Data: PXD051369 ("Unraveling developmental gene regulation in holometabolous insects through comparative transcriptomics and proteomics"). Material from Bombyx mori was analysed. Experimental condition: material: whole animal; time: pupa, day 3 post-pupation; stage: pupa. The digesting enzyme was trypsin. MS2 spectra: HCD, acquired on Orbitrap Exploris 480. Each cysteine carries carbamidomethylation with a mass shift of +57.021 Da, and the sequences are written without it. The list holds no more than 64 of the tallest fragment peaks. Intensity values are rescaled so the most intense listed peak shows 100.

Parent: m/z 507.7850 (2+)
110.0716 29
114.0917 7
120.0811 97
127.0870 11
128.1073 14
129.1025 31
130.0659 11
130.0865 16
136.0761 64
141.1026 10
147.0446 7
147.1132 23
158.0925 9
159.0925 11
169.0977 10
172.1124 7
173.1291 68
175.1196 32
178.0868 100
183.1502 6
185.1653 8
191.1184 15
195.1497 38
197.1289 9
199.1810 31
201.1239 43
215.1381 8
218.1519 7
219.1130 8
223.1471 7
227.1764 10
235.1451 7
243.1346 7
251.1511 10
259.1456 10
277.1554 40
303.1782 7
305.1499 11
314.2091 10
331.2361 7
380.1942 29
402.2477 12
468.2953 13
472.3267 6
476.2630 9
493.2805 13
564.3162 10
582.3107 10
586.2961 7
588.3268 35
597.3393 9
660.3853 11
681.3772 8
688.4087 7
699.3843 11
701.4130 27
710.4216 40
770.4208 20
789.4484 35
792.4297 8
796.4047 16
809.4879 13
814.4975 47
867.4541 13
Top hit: [+42.0106]-YVLEHLAK
Probability: 0.85
Other contenders: none of these [0.15]
Modifications: acetylation on the N-terminus; Share of listed intensity explained: 39%; Backbone bonds with an ion: 7 of 7; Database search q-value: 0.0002; Observed mass: 1013.555 Da; Order not fixed by the main ion series: none
Assignments: imm. H (110.07) | y1-H2O (129.10) | y1-NH3 (130.09) | imm. Y (136.08) | y1 (147.11) | a1 (178.09) | y2-NH3 (201.12) | y2 (218.15) | a2 (277.16) | b2 (305.15) | y3-NH3 (314.21) | y3 (331.24) | internal LEH (380.19) | y4 (468.30) | internal LEHL (493.28) | y5 (597.34) | y6 (710.42) | y7 (809.49)